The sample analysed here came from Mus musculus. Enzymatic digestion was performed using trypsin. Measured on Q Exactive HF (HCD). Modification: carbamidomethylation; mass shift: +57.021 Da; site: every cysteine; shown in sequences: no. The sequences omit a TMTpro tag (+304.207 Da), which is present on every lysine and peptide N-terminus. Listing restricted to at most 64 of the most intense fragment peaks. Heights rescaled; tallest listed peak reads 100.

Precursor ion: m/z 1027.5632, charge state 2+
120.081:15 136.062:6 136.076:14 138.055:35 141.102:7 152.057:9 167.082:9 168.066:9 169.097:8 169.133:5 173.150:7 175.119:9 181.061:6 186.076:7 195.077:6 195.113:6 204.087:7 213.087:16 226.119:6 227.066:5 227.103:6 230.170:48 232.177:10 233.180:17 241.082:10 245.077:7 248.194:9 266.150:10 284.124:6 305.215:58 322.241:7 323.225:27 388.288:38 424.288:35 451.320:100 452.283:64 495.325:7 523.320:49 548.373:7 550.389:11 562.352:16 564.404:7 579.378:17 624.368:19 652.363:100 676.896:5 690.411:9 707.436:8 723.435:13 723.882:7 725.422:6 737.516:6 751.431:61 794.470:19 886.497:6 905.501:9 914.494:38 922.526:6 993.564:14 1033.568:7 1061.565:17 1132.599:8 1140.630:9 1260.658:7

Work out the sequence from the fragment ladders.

Precursor m/z 1027.5632 at 2+ works out to 2053.112 Da neutral mass.

y ions in order from the C-terminus, measured from water plus a proton (19.018):
y1 451.320: +432.302 = K(+304.21)
y2 579.378: +128.058 = Q
y3 707.436: +128.058 = Q
y4 794.470: +87.034 = S
y5 922.526: +128.056 = Q
y6 993.564: +71.038 = A
y7 1140.630: +147.066 = F
Remaining mass between the last y ion and MH+: 913.49 = residues not identified by this step

Stepping through the b ions from the N-terminus, beginning from a proton (1.007):
b1 452.283: +451.276 = F with the terminal +304.21
b2 523.320: +71.037 = A
b3 652.363: +129.043 = E
b4 751.431: +99.068 = V
b5 914.494: +163.063 = Y
b6 1061.565: +147.071 = F
b7 1132.599: +71.034 = A
b8 1260.658: +128.059 = Q

It matches FAEVYFAQSQQK, which is 2053.113 Da by calculation.

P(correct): 0.99
Peaks accounted for: immonium F 120.081, immonium Y 136.076, tag ion 305.215, a1+ 424.288, y1+ 451.320, b1+ 452.283, a2+ 495.325, b2+ 523.320, y2-NH3+ 562.352, y2+ 579.378, a3+ 624.368, b3+ 652.363, y3-NH3+ 690.411, y3+ 707.436, a4+ 723.435, b4+ 751.431, y4+ 794.470, a5+ 886.497, y5-NH3+ 905.501, b5+ 914.494, y5+ 922.526, y6+ 993.564, a6+ 1033.568, b6+ 1061.565, b7+ 1132.599, y7+ 1140.630, b8+ 1260.658